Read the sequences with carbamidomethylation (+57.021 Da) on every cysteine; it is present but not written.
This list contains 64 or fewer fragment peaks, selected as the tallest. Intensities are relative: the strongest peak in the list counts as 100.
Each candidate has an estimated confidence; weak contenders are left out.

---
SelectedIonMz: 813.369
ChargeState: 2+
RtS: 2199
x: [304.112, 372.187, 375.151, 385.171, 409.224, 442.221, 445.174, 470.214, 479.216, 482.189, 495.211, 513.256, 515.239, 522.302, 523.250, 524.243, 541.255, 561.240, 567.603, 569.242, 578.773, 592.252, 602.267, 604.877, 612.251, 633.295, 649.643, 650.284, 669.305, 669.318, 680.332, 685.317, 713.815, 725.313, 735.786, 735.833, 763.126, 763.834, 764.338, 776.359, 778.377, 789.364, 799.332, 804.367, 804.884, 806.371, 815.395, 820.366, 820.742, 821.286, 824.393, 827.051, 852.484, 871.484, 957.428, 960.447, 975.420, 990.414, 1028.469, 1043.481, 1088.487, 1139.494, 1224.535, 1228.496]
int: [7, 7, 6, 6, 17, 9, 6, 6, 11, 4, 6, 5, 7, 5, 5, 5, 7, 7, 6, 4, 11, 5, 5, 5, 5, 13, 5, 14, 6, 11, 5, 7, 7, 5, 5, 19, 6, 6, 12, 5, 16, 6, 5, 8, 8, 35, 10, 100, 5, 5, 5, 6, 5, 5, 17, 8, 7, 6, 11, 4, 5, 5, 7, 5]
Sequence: VGPESAGAHPGPACYR
Certainty: confident
Calculated monoisotopic mass: 1624.7416 Da; Bonds covered: 8 of 15; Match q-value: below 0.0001; Neutral mass: 1624.723 Da; Stretches of unproven order: G2-S5, P10-G11, A13-R16
Ion assignments: 470.214 = b5; 479.216 = y8(2+); 523.250 = b6-H2O; 541.255 = b6; 569.242 = y4; 578.773 = y11(2+); 669.318 = b8; 763.834 = y15(2+); 778.377 = a9; 804.367 = parent-H2O(2+); 806.371 = b9; 820.366 = y7; 957.428 = y8; 960.447 = b11; 1028.469 = y9; 1139.494 = y11-NH3

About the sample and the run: Proteins were digested with trypsin. Source instrument: timsTOF Pro.